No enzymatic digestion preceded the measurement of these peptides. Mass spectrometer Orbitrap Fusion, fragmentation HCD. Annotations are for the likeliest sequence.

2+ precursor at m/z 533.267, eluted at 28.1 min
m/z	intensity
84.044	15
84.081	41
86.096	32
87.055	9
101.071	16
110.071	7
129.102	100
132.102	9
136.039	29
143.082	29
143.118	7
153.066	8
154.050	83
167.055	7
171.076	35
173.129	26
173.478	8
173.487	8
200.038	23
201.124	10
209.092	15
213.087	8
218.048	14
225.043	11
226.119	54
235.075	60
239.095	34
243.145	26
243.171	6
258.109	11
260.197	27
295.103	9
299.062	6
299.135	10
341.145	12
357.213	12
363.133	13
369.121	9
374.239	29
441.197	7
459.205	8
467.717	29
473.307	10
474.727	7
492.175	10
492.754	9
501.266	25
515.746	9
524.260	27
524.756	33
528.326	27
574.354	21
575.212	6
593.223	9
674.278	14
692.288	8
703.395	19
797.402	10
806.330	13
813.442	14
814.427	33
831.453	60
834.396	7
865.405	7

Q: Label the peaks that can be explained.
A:
84.044,imm E-H2O
84.081,imm K-NH3
86.096,imm L/I
87.055,imm N
101.071,imm Q
132.102,y1
171.076,b2-CH4SO
235.075,b2
243.171,y2-NH3
260.197,y2
299.135,b3-CH4SO
357.213,y3-NH3
363.133,b3
374.239,y3
459.205,b8-NH3++
467.717,b8++
473.307,y4
492.175,b4
501.266,p-CH4SO++
524.260,p-H2O++
524.756,p-NH3++
574.354,y5
575.212,b5-H2O
593.223,b5
674.278,b6-H2O
692.288,b6
703.395,y6
806.330,b7
813.442,y7-H2O
814.427,y7-NH3
831.453,y7

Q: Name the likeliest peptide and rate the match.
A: SM[Oxidation]QETVNKL
Est. probability: 99%
Alternative assignments: none

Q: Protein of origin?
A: CAP-Gly domain-containing linker protein 1 (CLIP1, P30622), residues 873 to 881.

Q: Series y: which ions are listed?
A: y1, y2, y3, y4, y5, y6 and y7.

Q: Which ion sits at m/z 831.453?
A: What appears at m/z 831.453 is y7, namely the last 7 residues (QETVNKL), charge 1+.

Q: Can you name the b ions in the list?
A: b2, b3, b4, b5, b6, b7 and b8.